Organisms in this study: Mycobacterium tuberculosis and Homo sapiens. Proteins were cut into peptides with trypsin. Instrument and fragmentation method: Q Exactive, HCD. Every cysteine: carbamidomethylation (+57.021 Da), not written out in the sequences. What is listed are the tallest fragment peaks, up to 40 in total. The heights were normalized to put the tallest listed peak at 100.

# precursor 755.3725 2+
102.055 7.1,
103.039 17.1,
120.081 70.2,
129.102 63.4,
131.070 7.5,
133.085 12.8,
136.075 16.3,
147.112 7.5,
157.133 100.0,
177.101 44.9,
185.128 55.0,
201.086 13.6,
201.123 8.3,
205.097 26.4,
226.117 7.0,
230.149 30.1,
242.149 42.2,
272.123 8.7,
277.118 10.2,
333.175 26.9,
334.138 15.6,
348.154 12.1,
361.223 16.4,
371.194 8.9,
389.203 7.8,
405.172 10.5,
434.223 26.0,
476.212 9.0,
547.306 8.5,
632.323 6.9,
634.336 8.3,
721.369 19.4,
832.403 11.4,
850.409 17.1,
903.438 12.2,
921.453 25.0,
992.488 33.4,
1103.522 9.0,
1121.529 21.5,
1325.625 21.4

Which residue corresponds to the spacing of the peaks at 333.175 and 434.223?
The residue mass of threonine (T) is 101.048, which matches the gap of 101.048.

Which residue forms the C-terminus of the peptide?
Residue: alanine (A).

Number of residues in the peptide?
Length: 15 residues.

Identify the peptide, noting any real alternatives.
ALGFEAAESSLTKDA, 0.99

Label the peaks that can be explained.
a2 (157.133); imm(F) (120.081); b2 (185.128); int GF-CO (177.101); b3 (242.149); y10 (992.488); int TK (230.149); y3 (333.175); int GF (205.097); y4 (434.223); y9 (921.453); y11 (1121.529); y13 (1325.625); y7 (721.369); y8 (850.409); int GFE (334.138); int EA (201.086); y9-H2O (903.438); int FEA (348.154); y8-H2O (832.403); int GFEA (405.172); int FE (277.118); y11-H2O (1103.522); int EAA (272.123); y5 (547.306); y6 (634.336); int SL (201.123); int SSLT (389.203); imm(E) (102.055)

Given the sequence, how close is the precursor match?
Since the calculated m/z is 755.3752, the error works out to -3.6 ppm.

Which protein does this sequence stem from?
BPI fold-containing family B member 1 (BPIFB1, Q8TDL5, Homo sapiens), residues 453 to 467.